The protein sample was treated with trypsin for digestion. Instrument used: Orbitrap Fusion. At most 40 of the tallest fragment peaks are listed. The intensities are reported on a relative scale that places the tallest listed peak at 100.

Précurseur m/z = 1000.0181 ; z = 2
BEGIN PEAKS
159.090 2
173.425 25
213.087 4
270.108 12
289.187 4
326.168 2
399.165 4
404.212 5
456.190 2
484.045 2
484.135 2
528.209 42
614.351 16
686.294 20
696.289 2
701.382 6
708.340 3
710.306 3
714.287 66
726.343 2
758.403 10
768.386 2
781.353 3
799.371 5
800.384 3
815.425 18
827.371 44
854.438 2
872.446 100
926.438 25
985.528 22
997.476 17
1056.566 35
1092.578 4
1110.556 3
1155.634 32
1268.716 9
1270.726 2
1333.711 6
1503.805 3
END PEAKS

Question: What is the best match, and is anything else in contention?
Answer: QFGPDWIVAIGGGSPIDAAK - high

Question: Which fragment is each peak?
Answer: immonium W = 159.090, PD internal = 213.087, GPD internal = 270.108, y3 = 289.187, PID internal = 326.168, PDW internal = 399.165, y4 = 404.212, GPDW internal = 456.190, b5-NH3 = 528.209, y6 = 614.351, y7 = 701.382, b6-NH3 = 714.287, y8 = 758.403, y9 = 815.425, b7-NH3 = 827.371, y10-H2O = 854.438, y10 = 872.446, b8-NH3 = 926.438, y11 = 985.528, b9-NH3 = 997.476, y12 = 1056.566, b10-NH3 = 1110.556, y13 = 1155.634, y14 = 1268.716